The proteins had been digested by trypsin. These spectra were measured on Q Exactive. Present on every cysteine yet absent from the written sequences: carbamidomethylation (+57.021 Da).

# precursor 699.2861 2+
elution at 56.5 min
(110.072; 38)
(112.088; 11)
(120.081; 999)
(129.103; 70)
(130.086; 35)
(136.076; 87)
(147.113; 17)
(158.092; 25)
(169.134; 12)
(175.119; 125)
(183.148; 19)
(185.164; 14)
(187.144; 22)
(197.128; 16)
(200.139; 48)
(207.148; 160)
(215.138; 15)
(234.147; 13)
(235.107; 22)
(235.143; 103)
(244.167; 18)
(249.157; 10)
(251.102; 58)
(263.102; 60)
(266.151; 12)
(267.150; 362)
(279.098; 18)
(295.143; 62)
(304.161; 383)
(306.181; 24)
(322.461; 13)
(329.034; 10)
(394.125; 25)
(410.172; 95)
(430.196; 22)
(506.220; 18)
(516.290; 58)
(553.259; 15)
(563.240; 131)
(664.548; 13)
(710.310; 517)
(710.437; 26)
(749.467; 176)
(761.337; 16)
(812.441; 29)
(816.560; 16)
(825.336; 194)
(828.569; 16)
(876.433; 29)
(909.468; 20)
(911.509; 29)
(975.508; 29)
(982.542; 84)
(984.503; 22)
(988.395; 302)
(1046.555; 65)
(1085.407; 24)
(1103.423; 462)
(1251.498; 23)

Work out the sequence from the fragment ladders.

The 2+ precursor ion, m/z 699.2861, has neutral mass 1396.558 Da.

y ladder, starting at 19.018 for water plus a proton, read from the C-terminus:
y1 175.119: +156.101 = R
y2 304.161: +129.042 = E
y4 506.220: +202.059 = a gap consistent with A + M, or D + S
y5 563.240: +57.020 = G
y6 710.310: +147.070 = F
y7 825.336: +115.026 = D
y8 988.395: +163.059 = Y
y9 1103.423: +115.028 = D
MH+ - last y ion: 294.14 = a gap consistent with F + F

b series, N-terminal end first, starting from the mass of a proton (1.007):
b2 295.143: +294.136 = a gap consistent with F + F
b3 410.172: +115.029 = D

Sequence with mass gaps: [294.136 Da]DYDFG[202.059 Da]ER.

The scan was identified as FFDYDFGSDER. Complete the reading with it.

FF weighs 294.137, for the gap of 294.136.
SD weighs 202.059, for the gap of 202.059.
Its calculated mass is 1396.557 Da, and the precursor gives 1396.558.

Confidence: 0.99
Annotated peaks: 120.081 [imm(F)], 710.310 [y6], 1103.423 [y9], 304.161 [y2], 267.150 [a2], 988.395 [y8], 825.336 [y7], 563.240 [y5], 175.119 [y1], 410.172 [b3], 136.076 [imm(Y)], 295.143 [b2], 263.102 [internal-FD], 251.102 [internal-DY-CO], 158.092 [y1-NH3], 394.125 [internal-DYD], 1085.407 [y9-H2O], 235.107 [internal-FD-CO], 506.220 [y4], 279.098 [internal-DY], 112.088 [imm(R-NH3)]